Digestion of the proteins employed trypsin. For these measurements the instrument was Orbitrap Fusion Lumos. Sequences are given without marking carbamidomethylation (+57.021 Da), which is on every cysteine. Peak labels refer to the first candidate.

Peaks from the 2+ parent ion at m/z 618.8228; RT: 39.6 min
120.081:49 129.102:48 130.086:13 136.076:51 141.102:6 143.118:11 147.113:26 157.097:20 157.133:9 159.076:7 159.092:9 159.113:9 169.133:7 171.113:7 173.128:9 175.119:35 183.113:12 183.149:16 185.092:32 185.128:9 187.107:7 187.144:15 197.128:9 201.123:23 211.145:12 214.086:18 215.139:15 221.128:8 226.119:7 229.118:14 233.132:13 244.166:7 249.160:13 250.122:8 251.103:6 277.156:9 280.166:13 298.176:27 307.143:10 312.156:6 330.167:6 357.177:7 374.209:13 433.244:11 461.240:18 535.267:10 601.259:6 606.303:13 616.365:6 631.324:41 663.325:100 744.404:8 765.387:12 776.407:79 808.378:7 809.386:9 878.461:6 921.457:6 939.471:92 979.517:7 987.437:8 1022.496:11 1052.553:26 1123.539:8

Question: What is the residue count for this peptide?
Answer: It contains 12 residues.

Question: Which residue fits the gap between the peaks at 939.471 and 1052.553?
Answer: Measured gap 113.082 versus residue mass 113.084: a match to leucine or isoleucine (L/I).

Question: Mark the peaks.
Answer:
ion	m/z
y1	175.119
y5	535.267
y6	606.303
y7	663.325
y8	776.407
y9	939.471
y10	1052.553
b2	185.092
b3	298.176
b4	461.240
y9-H2O	921.457
b3-H2O	280.166
a2	157.097
a4	433.244
internal-LG-CO	143.118
internal-LG	171.113
internal-PI-CO	183.149
internal-PI	211.145
internal-IY-CO	249.160
internal-IY	277.156
internal-PIY	374.209
immonium Y	136.076

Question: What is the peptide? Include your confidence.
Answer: SPIYLGATAGMR (0.99)

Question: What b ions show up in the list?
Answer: b2, b3 and b4.